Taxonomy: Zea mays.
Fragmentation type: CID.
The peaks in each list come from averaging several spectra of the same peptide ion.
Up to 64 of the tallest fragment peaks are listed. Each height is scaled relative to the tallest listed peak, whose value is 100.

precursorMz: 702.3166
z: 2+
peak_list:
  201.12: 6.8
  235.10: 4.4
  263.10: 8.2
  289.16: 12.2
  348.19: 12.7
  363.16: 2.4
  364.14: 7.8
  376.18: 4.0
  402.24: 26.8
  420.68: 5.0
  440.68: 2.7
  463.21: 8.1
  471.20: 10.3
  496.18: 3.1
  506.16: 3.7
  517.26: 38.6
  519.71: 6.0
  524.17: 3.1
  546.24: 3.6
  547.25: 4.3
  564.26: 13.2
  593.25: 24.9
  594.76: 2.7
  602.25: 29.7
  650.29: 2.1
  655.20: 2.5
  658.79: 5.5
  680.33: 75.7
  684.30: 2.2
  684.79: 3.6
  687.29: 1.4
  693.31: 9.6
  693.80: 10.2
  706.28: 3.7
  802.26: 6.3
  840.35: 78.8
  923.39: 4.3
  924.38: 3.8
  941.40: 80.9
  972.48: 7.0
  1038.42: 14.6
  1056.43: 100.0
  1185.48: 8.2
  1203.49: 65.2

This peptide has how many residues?
It has 12 residues.

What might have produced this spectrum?
SLFDTC[+57.0215]YDLGGR
Confidence: secure

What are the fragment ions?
{"1056.43": "y9", "941.40": "y8", "840.35": "y7", "680.33": "y6", "1203.49": "y10", "517.26": "y5", "602.25": "y10(2+)", "402.24": "y4", "593.25": "y10-H2O(2+)", "1038.42": "y9-H2O", "564.26": "b5", "348.19": "b3", "289.16": "y3", "471.20": "y8(2+)", "693.80": "precursor-NH3(2+)", "693.31": "precursor-H2O(2+)", "1185.48": "y10-H2O", "263.10": "int(FD)", "463.21": "b4", "364.14": "int(FDT)", "201.12": "b2", "519.71": "y9-H2O(2+)", "658.79": "y11(2+)", "420.68": "y7(2+)", "235.10": "int(FD-CO)", "923.39": "y8-H2O", "376.18": "int(LFD)", "924.38": "y8-NH3", "546.24": "b5-H2O", "524.17": "int(FDTC[+57.0215])"}

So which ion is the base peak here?
The identity of the m/z 1056.43 peak is y9: the last 9 residues (DTCYDLGGR), charge 1+.

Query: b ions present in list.
b2, b3, b4 and b5.

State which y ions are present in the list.
y3, y4, y5, y6, y7, y8, y9, y10 and y11.